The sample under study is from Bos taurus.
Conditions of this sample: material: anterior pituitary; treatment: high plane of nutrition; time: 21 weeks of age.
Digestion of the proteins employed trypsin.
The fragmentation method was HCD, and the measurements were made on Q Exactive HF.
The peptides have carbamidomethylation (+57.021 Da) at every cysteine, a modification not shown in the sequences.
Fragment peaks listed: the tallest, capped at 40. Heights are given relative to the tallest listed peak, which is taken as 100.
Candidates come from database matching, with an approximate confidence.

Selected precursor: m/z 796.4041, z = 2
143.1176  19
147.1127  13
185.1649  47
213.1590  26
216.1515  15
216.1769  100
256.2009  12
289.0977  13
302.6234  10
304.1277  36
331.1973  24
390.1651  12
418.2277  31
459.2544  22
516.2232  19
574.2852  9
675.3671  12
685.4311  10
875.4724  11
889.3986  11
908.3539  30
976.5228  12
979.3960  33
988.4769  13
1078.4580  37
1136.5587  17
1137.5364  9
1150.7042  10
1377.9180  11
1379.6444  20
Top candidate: LVGDACTSLSAVSPSK 0.99
Molecular formula: C66H114N18O25S; Theoretical neutral mass: 1590.7923 Da; Error: +0.8 ppm; Share of listed intensity explained: 33%; Backbone bonds with an ion: 8 of 15; Protein: Superkiller complex protein 3 (SKIC3, A0A3Q1M8Y4); Location: 928-943; Species: Bos taurus; Measured neutral mass: 1590.794 Da; Order not fixed by the main ion series: L1-V2, G3-A5, S8-L9, S10-V12, P14-S15
Assigned peaks:
147.1127,y1+
185.1649,a2+
213.1590,b2+
331.1973,y3+
418.2277,y4+
675.3671,y7+
875.4724,y9+
976.5228,y10+
1136.5587,y11+
1379.6444,y14+